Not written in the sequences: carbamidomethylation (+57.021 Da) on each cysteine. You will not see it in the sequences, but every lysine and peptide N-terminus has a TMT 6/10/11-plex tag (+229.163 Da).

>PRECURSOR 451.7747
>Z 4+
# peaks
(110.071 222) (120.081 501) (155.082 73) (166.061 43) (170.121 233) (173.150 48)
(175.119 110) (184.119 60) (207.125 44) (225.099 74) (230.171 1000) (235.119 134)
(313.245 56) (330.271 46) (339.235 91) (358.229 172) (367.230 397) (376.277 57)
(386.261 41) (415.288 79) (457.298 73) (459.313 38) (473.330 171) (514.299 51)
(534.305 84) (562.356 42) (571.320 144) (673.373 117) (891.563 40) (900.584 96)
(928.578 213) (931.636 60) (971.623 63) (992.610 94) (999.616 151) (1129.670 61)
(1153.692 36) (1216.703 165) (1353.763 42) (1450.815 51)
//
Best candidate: QVTDAETKPK, 0.90
Chemical formula: C71[13C]12H141N16[15N]3O24
Theoretical neutral mass: 1803.0710 Da
Error: -0.7 ppm
Share of listed intensity explained: 31%
Bond coverage: 6 of 9
Neutral mass: 1803.070 Da
Order not shown by the fragments: T3-D4, A5-E6, T7-K8
Peak labels:
ion	m/z
whole tag	230.17
b1	358.23
y2	473.33
b4	673.37
b2	457.30
y4	931.64
y1	376.28

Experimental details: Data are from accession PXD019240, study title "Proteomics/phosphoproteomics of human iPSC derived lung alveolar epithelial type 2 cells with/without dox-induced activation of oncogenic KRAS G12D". Organism of origin: Homo sapiens. Recorded for this sample: strain: iPSC line with NKX2-1 GFP and SFTPC tdTomato reporters; material: iPSC-derived alveolar epithelial type 2 cells; genotype: doxycycline-inducible KRAS G12D in AAVS1; extract: whole proteome; tmt mix: doxycycline vs vehicle. enzyme=trypsin. Measured on Q Exactive HF-X. Fragment m/z values are singly charged equivalents where a charge could be assigned, and as recorded otherwise.